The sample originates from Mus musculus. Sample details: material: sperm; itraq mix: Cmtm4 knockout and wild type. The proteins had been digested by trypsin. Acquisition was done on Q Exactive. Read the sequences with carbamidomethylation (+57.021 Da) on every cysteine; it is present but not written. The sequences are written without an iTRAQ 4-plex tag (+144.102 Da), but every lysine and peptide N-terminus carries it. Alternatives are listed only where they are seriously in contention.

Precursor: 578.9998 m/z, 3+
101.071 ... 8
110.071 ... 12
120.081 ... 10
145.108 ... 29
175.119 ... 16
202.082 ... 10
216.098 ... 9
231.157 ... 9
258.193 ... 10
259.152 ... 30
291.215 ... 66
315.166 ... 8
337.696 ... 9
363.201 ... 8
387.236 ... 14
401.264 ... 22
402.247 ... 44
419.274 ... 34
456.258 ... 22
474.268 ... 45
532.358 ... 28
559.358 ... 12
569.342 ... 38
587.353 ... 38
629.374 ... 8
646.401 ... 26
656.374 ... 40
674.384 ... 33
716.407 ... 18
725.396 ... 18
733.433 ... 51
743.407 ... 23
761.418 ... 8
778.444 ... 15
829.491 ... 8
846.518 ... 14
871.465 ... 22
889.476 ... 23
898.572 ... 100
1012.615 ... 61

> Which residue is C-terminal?
K = lysine.

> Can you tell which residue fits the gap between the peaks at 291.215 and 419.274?
The two peaks differ by 128.059; this matches glutamine (Q), residue mass 128.059.

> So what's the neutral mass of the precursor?
A neutral mass of 1733.978 Da follows from (m/z − 1.00728) × 3.

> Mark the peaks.
101.071 = imm(Q), 145.108 = intact tag, 202.082 = int SN, 216.098 = int SQ, 258.193 = b1, 291.215 = y1, 315.166 = int LSN, 387.236 = b2, 401.264 = y2-18, 402.247 = y2-17, 419.274 = y2, 456.258 = b3-18, 474.268 = b3, 532.358 = y3, 559.358 = a4, 569.342 = b4-18, 587.353 = b4, 629.374 = y4-17, 646.401 = y4, 656.374 = b5-18, 674.384 = b5, 716.407 = y5-17, 733.433 = y5, 743.407 = b6-18, 761.418 = b6, 829.491 = y6-17, 846.518 = y6, 871.465 = b7-18, 889.476 = b7

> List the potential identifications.
IESLSSQLSNLQK
Confidence: secure

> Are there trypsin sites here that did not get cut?
Missed sites: 0.